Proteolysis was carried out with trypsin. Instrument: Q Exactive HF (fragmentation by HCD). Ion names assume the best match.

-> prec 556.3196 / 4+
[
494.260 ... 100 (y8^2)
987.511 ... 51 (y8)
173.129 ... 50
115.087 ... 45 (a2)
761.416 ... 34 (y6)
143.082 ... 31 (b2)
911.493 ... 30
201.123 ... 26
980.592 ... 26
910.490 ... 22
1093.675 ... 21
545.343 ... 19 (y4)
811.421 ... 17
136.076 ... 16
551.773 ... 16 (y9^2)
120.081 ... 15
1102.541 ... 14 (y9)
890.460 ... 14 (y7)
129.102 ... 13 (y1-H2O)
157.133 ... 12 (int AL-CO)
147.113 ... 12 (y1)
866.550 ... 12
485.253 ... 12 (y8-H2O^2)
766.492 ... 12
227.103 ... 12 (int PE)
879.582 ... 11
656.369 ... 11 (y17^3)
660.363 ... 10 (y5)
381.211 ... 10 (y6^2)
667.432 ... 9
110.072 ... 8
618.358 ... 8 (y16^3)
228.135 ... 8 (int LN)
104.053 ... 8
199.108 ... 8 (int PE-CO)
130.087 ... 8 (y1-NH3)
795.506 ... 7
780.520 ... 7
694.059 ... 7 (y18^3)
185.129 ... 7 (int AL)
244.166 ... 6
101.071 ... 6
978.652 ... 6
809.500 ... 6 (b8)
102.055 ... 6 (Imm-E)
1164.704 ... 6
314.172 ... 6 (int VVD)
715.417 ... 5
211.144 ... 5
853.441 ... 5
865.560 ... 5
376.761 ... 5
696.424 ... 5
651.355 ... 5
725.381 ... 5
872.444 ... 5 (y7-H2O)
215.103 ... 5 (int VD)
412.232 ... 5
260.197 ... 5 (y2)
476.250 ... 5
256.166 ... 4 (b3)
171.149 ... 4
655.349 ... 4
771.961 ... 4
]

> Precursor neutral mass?
Result 2221.249 Da; calc: (m/z − 1.00728) × 4.

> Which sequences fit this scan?
AALNAVRLLVVDPETDERLK (secure)

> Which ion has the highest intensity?
Ion y8^2 is the peak at m/z 494.260: the last 8 residues (PETDERLK), charge 2+.

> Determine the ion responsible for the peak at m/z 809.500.
The peak at m/z 809.500 is b8: the first 8 residues (AALNAVRL), charge 1+.

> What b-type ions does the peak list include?
b2, b3 and b8.